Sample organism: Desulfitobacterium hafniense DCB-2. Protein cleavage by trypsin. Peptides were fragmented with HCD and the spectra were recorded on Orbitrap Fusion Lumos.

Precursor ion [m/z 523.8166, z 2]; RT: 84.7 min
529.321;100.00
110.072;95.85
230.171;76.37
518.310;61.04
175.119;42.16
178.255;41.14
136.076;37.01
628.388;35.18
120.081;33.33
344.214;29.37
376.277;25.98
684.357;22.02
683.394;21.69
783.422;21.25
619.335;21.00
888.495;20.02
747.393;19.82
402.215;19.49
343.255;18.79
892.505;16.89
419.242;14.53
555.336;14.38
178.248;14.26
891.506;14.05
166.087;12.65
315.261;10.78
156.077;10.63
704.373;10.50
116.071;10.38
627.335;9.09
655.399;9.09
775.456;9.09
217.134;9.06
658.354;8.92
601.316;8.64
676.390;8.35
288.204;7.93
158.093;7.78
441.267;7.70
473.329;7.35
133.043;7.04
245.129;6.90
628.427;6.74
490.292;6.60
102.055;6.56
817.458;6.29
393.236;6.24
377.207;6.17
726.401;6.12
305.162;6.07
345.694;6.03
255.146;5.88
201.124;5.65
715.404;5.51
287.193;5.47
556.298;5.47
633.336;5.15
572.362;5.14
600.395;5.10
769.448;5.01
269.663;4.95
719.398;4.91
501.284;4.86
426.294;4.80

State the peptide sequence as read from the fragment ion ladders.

With m/z 523.8166 and charge 2+, the precursor has a neutral mass of 1045.619 Da.

Here is the y series, read from the C-terminus and starting from water plus a proton (19.018):
y1 175.119: +156.101 = R
y3 419.242: +244.123 = a gap that may be F + P, or L/I + M (this step gives no order)
y4 518.310: +99.068 = V
y5 633.336: +115.026 = D
y6 704.373: +71.037 = A
Final y -> MH+: 342.25 = L/I with the terminal +229.16

b series, read from the N-terminus, beginning at a proton (1.007):
b1 343.255: +342.248 = L/I with the terminal +229.16
b 529.321: +186.066 = a gap that may be W, or A + D, or E + G (this step gives no order)
b 628.388: +99.067 = V
From the last b ion to the whole peptide (MH+ - H2O): 400.23 = an unread stretch

So far the sequence reads (+229.16)-LADV[gap 244.123]R, with masses in place of the unread parts. I and L are not distinguished.

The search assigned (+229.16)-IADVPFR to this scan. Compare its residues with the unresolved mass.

244.123 Da is PF, whose residues add up to 244.121.
Whole peptide: calculated 1045.612 Da, measured 1045.619.

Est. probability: 0.98
Fragment matches: 120.081: imm. F; 158.093: y1-NH3; 175.119: y1; 230.171: tag ion; 305.162: y2-NH3; 315.261: a1; 343.255: b1; 402.215: y3-NH3; 419.242: y3; 501.284: y4-NH3; 518.310: y4; 529.321: b3; 600.395: a4; 628.388: b4; 633.336: y5; 704.373: y6